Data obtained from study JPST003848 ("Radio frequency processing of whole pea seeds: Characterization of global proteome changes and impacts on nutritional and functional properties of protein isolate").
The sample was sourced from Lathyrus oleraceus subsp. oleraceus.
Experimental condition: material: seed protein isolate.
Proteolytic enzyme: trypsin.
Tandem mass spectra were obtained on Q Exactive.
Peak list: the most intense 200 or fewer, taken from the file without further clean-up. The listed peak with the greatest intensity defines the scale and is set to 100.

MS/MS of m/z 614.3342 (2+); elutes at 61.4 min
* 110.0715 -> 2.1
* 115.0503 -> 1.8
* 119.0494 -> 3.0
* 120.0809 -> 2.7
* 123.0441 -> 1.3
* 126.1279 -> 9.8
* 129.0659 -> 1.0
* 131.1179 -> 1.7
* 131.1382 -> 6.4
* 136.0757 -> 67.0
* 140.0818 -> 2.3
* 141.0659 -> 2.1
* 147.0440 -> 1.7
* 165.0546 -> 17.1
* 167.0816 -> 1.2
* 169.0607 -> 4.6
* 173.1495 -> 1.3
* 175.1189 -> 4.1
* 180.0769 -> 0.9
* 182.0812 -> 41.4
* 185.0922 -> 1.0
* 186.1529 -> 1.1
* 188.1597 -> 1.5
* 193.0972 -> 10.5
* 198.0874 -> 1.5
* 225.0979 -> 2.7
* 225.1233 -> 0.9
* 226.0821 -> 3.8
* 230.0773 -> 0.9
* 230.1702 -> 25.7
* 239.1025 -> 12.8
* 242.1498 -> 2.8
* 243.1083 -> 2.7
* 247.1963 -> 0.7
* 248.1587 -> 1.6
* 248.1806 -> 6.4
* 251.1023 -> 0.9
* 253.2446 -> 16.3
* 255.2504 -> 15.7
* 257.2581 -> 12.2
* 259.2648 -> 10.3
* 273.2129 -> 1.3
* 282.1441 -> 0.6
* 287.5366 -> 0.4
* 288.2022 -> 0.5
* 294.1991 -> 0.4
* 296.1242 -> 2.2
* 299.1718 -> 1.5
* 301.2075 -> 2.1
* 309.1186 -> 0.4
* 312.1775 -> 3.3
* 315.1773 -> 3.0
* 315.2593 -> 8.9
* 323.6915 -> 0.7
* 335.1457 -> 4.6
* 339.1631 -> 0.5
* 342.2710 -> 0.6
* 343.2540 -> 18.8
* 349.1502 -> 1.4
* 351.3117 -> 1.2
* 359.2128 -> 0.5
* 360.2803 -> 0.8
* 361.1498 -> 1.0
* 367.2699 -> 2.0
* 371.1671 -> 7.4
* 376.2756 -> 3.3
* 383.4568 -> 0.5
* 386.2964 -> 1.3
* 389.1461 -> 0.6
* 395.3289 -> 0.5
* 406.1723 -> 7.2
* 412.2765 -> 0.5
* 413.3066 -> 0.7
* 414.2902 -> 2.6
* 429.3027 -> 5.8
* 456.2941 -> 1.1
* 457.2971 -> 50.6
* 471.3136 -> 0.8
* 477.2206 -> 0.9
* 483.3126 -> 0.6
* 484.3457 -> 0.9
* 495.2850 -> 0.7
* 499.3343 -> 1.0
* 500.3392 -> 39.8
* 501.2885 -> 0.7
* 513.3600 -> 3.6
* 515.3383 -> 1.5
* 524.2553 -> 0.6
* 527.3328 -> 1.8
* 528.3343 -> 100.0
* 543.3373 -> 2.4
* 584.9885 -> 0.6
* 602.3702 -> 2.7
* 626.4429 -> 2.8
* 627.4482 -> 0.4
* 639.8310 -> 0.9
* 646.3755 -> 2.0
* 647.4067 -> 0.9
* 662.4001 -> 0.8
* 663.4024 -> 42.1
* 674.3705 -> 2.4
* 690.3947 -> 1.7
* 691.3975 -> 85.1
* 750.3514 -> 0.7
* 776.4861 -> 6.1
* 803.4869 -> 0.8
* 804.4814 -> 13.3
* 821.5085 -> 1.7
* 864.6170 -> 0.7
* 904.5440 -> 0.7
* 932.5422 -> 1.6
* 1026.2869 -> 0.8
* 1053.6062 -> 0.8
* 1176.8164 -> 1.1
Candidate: [+229.1629]-LNAYIQGGY
P(correct): 0.99
Molecular formula: C54[13C]4H87N12[15N]O16; Calculated mass: 1226.6498 Da; Precursor mass error: +3.3 ppm; Bonds covered: 8 of 8; Protein: CBS domain-containing protein cbsx3 (KIW84_021576, A0A9D5B9J6); Position in protein: 197-205; Species: Pisum sativum; Residues whose order the peaks leave open: none
Ion assignments: 528.33 is b3, 691.40 is b4, 136.08 is immonium Y, 457.30 is b2, 663.40 is a4, 182.08 is y1, 500.34 is a3, 230.17 is intact tag, 343.25 is b1, 804.48 is b5, 239.10 is y2, 126.13 is reporter, 315.26 is a1, 406.17 is y4-H2O, 131.14 is reporter, 776.49 is a5, 429.30 is a2, 242.15 is internal IQ, 243.11 is internal QGG, 674.37 is b4-NH3, 296.12 is y3, 115.05 is internal GG, 932.54 is b6, 299.17 is internal IQG, 349.15 is internal NAY, 904.54 is a6